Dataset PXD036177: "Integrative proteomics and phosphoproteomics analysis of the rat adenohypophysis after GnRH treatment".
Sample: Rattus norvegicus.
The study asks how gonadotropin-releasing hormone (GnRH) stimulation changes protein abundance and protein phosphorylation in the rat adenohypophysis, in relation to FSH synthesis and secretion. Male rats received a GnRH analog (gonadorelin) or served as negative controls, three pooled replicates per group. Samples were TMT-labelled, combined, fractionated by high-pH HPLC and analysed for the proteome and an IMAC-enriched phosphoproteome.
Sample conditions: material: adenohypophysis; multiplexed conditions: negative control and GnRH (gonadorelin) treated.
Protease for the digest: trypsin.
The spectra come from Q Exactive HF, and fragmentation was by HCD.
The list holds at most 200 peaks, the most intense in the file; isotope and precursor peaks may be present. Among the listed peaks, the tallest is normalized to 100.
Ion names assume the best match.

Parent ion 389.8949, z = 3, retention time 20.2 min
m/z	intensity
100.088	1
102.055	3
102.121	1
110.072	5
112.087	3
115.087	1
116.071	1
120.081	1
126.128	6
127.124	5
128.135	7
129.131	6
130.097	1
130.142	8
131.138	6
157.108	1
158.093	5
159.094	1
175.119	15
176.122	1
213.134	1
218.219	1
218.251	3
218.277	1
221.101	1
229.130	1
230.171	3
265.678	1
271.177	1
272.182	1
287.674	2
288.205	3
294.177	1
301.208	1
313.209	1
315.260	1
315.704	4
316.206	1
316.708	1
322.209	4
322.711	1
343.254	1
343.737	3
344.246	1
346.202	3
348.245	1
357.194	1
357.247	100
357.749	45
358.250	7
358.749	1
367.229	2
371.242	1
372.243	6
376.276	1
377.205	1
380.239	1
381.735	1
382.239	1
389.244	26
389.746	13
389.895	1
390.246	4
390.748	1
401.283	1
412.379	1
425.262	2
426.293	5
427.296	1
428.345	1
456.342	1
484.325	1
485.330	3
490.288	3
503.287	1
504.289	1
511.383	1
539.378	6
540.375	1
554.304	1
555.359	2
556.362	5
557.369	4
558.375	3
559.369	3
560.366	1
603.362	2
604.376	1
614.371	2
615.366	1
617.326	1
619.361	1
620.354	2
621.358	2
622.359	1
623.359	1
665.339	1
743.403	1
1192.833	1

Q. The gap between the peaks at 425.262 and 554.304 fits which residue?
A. Delta = 129.042; match: glutamate (E) (residue mass 129.043).

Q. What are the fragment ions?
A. imm. E = 102.06; imm. H = 110.07; imm. R-NH3 = 112.09; tag reporter = 126.13; tag reporter = 127.12; tag reporter = 128.14; tag reporter = 129.13; tag reporter = 130.14; tag reporter = 131.14; y1-H2O = 157.11; y1-NH3 = 158.09; y1-NH3 iso1 = 159.09; y1 = 175.12; y1 iso1 = 176.12; y3++ = 213.13; cleaved tag = 230.17; y2-NH3 = 271.18; y2 = 288.21; b1 = 301.21; a2 = 344.25; b2 = 372.24; precursor+++ = 389.90; y3 = 425.26; b3 = 485.33; y4 = 554.30; b4 = 614.37; y5-H2O = 665.34; b5 = 743.40

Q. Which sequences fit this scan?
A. [TMT6plex]-AALEEHLR, 0.99